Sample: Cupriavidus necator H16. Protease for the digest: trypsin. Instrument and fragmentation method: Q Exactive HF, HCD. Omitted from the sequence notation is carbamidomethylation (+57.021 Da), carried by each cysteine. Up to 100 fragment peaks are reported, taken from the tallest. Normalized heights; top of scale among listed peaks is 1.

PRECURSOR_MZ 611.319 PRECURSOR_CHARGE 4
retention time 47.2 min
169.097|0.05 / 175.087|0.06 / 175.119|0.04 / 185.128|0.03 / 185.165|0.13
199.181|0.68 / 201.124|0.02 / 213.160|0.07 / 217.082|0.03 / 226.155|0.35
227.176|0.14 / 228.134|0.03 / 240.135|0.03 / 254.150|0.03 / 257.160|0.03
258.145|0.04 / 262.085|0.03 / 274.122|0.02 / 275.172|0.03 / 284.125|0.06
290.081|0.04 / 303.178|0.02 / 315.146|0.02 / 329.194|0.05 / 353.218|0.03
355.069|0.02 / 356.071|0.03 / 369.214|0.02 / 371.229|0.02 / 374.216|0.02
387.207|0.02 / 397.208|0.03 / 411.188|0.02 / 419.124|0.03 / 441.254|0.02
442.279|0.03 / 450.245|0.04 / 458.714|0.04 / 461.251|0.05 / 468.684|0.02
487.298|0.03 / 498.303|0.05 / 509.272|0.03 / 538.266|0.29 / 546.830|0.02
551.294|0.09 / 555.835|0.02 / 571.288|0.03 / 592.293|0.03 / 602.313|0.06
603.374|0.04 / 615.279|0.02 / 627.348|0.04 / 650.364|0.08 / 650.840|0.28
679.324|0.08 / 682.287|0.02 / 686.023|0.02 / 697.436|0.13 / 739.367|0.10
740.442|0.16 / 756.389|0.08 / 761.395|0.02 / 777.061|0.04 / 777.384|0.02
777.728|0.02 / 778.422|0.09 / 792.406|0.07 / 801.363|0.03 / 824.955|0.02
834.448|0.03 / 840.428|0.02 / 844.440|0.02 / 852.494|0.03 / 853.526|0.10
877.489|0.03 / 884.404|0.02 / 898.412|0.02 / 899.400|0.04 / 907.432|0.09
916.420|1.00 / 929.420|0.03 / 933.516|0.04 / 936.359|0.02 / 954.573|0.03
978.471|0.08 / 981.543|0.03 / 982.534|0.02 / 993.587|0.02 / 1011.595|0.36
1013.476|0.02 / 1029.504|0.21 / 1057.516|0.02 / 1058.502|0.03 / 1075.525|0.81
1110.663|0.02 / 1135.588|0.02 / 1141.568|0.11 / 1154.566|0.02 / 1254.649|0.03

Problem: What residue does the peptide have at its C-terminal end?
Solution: K (lysine).

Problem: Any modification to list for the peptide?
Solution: The answer is no.

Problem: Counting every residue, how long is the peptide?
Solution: It has 20 residues.

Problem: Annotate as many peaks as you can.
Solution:
* 199.181 = a2+
* 227.176 = b2+
* 257.160 = y2-H2O+
* 258.145 = y2-NH3+
* 275.172 = y2+
* 284.125 = int PAD
* 387.207 = b3+
* 397.208 = int PADL
* 419.124 = int CEE
* 461.251 = y3+
* 498.303 = int LRLD
* 509.272 = int PKPAD
* 538.266 = y9++
* 592.293 = y4+
* 602.313 = y10++
* 615.279 = int PADLSM
* 650.840 = y11++
* 679.324 = y5+
* 686.023 = y17+++
* 739.367 = y18+++
* 756.389 = y13-NH3++
* 777.061 = y19+++
* 792.406 = y6+
* 907.432 = y7+
* 978.471 = y8+
* 1057.516 = y9-H2O+
* 1058.502 = y9-NH3+
* 1075.525 = y9+

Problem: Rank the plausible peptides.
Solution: LICEELRLDPKPADLSMWQK
Confidence: 0.99
Next best: -

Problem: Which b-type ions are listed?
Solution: b2 and b3.

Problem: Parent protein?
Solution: CTP synthase (pyrG, Q0KCE5), residues 263 to 282.